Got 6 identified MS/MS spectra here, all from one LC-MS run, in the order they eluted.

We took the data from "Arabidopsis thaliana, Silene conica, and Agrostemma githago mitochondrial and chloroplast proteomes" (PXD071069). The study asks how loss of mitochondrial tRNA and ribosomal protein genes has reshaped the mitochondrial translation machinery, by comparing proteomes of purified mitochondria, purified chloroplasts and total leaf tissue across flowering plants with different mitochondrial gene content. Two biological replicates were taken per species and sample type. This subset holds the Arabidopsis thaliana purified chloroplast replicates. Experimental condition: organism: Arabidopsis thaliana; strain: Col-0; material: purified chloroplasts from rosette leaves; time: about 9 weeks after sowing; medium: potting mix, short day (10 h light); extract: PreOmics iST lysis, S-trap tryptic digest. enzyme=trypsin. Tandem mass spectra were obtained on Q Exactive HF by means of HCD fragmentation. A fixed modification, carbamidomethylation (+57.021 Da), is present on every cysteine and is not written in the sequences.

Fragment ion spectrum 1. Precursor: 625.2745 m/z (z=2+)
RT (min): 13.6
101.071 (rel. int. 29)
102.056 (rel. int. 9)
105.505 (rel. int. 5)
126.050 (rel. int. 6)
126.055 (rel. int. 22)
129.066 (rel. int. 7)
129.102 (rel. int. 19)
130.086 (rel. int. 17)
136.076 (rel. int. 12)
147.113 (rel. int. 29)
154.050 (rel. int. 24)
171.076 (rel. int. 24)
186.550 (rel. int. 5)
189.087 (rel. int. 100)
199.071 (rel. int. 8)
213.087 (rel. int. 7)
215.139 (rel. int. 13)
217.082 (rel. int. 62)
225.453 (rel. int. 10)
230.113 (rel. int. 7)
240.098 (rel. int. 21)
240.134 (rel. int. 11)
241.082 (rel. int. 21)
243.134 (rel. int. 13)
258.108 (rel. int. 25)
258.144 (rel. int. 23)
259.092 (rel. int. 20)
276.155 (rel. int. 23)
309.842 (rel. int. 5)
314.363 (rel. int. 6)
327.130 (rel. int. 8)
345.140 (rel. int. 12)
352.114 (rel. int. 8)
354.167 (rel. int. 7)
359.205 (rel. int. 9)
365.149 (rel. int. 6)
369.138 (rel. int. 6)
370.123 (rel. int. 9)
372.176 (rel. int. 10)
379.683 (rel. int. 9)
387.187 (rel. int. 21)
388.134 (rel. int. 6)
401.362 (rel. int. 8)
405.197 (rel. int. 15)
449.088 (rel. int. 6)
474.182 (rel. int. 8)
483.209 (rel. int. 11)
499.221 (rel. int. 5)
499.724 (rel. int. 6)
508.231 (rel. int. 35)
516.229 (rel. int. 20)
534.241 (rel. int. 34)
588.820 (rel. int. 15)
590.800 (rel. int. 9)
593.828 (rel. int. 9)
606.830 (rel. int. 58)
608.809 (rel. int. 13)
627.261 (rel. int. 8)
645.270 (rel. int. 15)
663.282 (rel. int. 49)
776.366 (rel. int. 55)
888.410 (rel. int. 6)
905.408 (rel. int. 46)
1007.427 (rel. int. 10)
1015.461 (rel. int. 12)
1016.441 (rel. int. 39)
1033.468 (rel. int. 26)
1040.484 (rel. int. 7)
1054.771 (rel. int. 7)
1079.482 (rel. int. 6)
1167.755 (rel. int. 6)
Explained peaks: 147.113 is y1 +K; 276.155 is y2 +E; 405.197 is y3 +E; 534.241 is y4 +E; 663.282 is y5 +E; 776.366 is y6 +L; 905.408 is y7 +E; 1033.468 is y8 +Q; 217.082 is b2 +SE; 345.140 is b3 +Q; 474.182 is b4 +E; 129.102 is y1-H2O; 130.086 is y1-NH3; 258.144 is y2-H2O; 387.187 is y3-H2O; 516.229 is y4-H2O; 645.270 is y5-H2O; 379.683 is y6-H2O²⁺; 1015.461 is y8-H2O; 1016.441 is y8-NH3; 508.231 is y8-H2O²⁺; 199.071 is b2-H2O; 327.130 is b3-H2O; 189.087 is a2; 215.139 is int. EL-CO; 230.113 is int. EQ-CO; 240.098 is int. EQ-H2O; 241.082 is int. EE-H2O; 243.134 is int. EL; 258.108 is int. EQ; 259.092 is int. EE; 354.167 is int. ELE-H2O; 370.123 is int. EEE-H2O; 372.176 is int. ELE; 388.134 is int. EEE; 101.071 is imm Q; 102.056 is imm E
ID: SEQELEEEEK (0.99)

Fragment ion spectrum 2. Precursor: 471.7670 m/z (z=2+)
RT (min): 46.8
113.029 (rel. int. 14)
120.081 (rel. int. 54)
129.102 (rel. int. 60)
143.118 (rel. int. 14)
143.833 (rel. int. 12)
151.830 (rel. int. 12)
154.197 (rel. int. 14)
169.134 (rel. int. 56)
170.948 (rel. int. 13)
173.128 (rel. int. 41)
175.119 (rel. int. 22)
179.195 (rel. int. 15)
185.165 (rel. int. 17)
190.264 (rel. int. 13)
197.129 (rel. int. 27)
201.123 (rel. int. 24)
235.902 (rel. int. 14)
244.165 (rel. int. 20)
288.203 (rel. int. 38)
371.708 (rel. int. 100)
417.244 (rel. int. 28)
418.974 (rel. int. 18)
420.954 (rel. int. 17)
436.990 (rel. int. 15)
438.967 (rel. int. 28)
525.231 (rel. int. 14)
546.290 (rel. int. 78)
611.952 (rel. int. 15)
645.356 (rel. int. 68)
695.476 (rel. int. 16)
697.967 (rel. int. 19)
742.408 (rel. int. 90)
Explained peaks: 175.119 is y1 +R; 288.203 is y2 +I; 417.244 is y3 +E; 546.290 is y4 +E; 645.356 is y5 +V; 742.408 is y6 +P; 371.708 is y6²⁺; 201.123 is b2 +LS; 173.128 is a2; 169.134 is int. PV-CO; 197.129 is int. PV
ID: LSPVEEIR (0.99)

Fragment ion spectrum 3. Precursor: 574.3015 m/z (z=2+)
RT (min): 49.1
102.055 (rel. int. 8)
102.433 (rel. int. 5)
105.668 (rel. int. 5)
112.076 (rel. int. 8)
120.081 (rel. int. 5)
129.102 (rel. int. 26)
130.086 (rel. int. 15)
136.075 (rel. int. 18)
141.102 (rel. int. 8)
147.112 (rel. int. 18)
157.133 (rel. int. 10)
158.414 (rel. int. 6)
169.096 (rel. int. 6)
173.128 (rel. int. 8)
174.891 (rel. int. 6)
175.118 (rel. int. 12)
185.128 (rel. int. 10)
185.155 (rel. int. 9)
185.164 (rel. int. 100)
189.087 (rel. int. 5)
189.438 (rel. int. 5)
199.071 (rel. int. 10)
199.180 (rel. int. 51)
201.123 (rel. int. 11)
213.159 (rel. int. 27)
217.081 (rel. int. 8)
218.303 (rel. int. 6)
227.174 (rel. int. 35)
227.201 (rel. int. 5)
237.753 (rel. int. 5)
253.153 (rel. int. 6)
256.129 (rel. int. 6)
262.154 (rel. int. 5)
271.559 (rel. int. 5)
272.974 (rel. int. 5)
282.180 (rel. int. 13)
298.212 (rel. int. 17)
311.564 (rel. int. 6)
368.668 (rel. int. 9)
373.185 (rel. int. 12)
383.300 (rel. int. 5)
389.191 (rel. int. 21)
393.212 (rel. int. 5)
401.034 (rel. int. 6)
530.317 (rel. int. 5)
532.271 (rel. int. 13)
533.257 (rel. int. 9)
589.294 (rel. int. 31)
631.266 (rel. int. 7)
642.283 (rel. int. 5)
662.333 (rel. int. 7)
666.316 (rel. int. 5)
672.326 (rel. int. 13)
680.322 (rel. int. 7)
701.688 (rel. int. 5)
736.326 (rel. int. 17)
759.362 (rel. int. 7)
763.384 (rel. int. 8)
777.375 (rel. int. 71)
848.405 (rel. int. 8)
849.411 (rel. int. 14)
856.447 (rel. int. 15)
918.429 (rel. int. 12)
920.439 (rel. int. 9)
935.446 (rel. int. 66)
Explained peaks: 147.112 is y1 +K; 533.257 is y4 +QEE; 680.322 is y5 +F; 777.375 is y6 +P; 389.191 is y6²⁺; 848.405 is y7 +A; 935.446 is y8 +S; 213.159 is b2 +LV; 129.102 is y1-H2O; 130.086 is y1-NH3; 759.362 is y6-H2O; 282.180 is b3-H2O; 185.164 is a2; 141.102 is int. AP-CO; 169.096 is int. AP; 256.129 is int. SAP; 373.185 is int. PFQ; 631.266 is int. PFQEE; 102.055 is imm E; 120.081 is imm F
ID: LVSAPFQEEK (0.99)

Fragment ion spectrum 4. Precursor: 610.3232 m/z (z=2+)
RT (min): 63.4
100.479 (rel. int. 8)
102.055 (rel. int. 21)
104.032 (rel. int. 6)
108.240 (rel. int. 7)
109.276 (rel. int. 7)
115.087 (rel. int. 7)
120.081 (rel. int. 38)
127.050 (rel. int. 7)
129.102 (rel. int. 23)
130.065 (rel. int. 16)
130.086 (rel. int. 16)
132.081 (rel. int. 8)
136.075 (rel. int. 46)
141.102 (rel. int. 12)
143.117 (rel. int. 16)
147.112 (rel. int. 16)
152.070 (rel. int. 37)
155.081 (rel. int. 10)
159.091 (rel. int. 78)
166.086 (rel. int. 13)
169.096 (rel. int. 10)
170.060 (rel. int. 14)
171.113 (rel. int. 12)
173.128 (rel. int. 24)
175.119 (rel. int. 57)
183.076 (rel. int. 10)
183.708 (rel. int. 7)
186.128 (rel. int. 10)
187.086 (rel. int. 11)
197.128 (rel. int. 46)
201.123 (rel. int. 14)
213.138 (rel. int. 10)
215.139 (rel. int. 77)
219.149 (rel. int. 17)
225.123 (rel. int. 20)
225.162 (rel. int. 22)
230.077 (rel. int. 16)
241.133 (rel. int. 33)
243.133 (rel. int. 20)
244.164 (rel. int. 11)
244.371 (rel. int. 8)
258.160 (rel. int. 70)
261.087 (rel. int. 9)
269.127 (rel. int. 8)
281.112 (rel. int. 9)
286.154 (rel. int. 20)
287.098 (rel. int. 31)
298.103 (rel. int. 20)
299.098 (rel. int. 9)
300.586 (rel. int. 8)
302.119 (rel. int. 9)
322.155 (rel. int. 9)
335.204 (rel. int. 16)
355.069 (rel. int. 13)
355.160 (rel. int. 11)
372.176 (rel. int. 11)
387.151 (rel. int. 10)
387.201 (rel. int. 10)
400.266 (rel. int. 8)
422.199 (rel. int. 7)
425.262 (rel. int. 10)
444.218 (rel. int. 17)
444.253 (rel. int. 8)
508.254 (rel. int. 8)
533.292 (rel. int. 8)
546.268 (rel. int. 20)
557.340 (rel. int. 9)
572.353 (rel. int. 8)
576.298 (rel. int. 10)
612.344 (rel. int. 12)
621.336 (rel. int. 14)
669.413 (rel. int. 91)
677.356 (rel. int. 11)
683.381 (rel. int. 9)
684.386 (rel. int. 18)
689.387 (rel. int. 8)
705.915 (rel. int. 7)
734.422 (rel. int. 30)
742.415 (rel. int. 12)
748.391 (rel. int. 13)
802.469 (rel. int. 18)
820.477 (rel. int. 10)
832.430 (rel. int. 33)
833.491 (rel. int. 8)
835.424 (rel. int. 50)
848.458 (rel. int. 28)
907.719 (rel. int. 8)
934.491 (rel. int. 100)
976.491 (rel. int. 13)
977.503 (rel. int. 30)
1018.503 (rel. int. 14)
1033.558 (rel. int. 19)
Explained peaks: 175.119 is y1 +R; 677.356 is y6; 748.391 is y7 +A; 835.424 is y8 +S; 934.491 is y9 +V; 1033.558 is y10 +V; 286.154 is b2 +WV; 258.160 is a2; 159.091 is imm W
ID: WVVSASNTLSR (0.99)

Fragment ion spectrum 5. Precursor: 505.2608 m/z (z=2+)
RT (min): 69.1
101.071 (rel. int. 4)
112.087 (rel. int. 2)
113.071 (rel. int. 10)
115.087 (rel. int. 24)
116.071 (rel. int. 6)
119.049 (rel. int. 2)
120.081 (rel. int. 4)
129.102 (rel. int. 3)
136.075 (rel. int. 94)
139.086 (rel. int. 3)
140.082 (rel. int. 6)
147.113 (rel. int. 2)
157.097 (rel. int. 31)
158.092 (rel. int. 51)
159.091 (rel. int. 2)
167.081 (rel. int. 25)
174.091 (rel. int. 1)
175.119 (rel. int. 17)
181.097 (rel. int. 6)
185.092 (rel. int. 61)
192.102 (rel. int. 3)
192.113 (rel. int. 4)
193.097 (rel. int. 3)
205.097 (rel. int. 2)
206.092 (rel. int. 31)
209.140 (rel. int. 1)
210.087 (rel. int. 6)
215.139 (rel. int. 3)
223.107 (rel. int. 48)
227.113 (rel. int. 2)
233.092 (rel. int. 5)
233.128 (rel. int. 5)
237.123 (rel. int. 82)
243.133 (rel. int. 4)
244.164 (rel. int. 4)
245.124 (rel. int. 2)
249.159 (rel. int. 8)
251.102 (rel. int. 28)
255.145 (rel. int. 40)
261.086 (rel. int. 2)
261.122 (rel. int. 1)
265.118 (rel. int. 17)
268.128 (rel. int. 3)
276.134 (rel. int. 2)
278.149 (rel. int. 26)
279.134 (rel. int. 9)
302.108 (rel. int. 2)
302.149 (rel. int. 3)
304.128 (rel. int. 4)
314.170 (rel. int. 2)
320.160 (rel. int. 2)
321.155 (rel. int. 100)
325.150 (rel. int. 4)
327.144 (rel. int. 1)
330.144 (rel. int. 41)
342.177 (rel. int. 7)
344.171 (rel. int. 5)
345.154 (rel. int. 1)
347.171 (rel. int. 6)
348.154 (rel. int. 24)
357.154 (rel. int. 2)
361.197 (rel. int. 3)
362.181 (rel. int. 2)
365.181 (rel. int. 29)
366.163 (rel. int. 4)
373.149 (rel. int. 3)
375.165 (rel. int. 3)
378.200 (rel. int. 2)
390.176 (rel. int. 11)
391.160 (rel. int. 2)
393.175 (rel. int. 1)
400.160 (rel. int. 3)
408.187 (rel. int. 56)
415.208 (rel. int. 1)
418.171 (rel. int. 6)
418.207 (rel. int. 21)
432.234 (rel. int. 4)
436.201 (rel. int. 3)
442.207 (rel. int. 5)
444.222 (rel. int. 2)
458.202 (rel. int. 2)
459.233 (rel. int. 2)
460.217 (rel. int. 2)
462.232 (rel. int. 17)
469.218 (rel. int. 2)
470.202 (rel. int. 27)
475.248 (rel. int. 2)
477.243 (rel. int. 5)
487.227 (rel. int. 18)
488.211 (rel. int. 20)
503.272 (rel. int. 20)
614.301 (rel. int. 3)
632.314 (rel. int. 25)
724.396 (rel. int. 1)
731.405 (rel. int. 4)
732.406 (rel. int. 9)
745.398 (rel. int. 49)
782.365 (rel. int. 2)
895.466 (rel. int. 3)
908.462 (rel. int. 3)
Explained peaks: 175.119 is y1 +R; 361.197 is y2 +W; 432.234 is y3 +A; 503.272 is y4 +A; 632.314 is y5 +E; 745.398 is y6 +L; 908.462 is y7 +Y; 265.118 is b2 +TY; 378.200 is b3 +L; 158.092 is y1-NH3; 344.171 is y2-NH3; 415.208 is y3-NH3; 614.301 is y5-H2O; 237.123 is a2; 314.170 is int. LEA; 458.202 is int. EAAW; 112.087 is imm R-NH3; 136.075 is imm Y; 159.091 is imm W
ID: TYLEAAWR (0.99)

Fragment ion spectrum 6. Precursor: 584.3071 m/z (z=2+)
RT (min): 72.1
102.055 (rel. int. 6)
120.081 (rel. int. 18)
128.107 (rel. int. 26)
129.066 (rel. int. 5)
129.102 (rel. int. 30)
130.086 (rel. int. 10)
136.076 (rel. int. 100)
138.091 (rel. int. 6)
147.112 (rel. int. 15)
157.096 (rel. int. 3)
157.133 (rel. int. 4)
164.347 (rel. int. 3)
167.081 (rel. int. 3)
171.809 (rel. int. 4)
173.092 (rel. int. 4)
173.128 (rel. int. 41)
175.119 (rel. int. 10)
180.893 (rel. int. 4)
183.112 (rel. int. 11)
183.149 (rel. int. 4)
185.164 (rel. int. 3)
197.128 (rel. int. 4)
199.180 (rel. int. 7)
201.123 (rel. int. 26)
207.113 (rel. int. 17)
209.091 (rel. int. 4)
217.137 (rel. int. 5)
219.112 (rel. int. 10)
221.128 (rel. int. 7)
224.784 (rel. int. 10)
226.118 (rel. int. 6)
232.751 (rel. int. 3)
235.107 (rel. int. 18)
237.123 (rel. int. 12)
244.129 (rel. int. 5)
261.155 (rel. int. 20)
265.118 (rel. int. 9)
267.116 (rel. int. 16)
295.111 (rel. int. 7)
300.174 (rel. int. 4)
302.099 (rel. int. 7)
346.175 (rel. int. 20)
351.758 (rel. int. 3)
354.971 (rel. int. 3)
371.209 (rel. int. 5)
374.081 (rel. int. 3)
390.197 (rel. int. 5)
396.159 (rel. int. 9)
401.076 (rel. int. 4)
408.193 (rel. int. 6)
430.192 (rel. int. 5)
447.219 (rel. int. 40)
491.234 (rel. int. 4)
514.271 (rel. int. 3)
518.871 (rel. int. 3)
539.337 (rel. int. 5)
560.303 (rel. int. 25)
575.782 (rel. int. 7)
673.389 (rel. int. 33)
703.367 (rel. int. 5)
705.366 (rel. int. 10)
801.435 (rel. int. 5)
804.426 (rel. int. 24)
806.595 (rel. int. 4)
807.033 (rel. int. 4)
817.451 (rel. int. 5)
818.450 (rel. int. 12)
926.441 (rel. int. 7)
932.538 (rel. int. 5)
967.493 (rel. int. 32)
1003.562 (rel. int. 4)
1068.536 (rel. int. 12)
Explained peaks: 147.112 is y1 +K; 261.155 is y2 +N; 390.197 is y3 +E; 447.219 is y4 +G; 560.303 is y5 +I; 673.389 is y6 +L; 804.426 is y7 +M; 967.493 is y8 +Y; 1068.536 is y9 +T; 201.123 is b2 +VT; 129.102 is y1-H2O; 130.086 is y1-NH3; 244.129 is y2-NH3; 430.192 is y4-NH3; 183.112 is b2-H2O; 346.175 is b3-H2O; 173.128 is a2; 237.123 is int. TY-CO; 265.118 is int. TY; 267.116 is int. YM-CO; 295.111 is int. YM; 396.159 is int. TYM; 408.193 is int. YML; 102.055 is imm E; 136.076 is imm Y
ID: VTYMLIGENK (0.99)